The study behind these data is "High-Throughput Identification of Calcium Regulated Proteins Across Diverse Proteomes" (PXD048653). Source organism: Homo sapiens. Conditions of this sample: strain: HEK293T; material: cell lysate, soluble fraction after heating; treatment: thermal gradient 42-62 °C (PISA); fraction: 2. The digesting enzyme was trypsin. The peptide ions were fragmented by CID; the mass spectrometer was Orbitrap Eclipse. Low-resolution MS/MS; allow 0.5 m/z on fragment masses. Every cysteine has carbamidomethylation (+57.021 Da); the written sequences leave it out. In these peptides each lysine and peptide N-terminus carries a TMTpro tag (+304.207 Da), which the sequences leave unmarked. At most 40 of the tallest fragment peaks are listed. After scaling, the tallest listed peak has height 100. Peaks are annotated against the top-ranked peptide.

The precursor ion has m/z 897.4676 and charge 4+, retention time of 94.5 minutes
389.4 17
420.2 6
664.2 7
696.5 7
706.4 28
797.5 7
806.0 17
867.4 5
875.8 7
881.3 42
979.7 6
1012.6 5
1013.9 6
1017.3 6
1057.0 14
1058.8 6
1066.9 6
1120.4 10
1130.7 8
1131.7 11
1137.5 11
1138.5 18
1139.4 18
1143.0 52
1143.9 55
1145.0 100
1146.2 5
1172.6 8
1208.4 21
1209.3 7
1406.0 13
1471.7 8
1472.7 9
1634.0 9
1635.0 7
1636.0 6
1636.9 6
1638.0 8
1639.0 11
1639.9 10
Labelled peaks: 389.4 is y4(2+), 979.7 is y6 +SD, 1143.0 is y7 +Y, 664.2 is y9(2+) +IA, 1058.8 is y13(2+), 706.4 is y13(3+), 1208.4 is y16(2+) +PSD, 806.0 is y16(3+), 1013.9 is y21(3+), 1057.0 is y22(3+) +E, 420.2 is b1 +D, 696.5 is b3 +EF, 797.5 is b4 +T, 1012.6 is b6 +NT, 1172.6 is b7 +C, 1471.7 is b10 +PSD, 1017.3 is b12(2+) +KE, 1066.9 is b13(2+) +V, 1406.0 is b19(2+), 1138.5 is b22(3+) +VAK, 1472.7 is b10+i
Peptide candidates:
* DEFTNTCPSDKEVEIAYSDVAKR (confidence 0.99)
PTMs: only the fixed ones | Elemental formula: C137[13C]21H251N33[15N]6O52S | Theoretical neutral mass: 3585.8443 Da | Matched intensity: 44% | Backbone bonds with an ion: 14 of 22 | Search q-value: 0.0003 | Taxon: Homo sapiens | Observed mass: 3585.841 Da | Residues the ladder does not order: N5-T6, P8-D10, K11-E12, I15-A16, S18-D19, V20-K22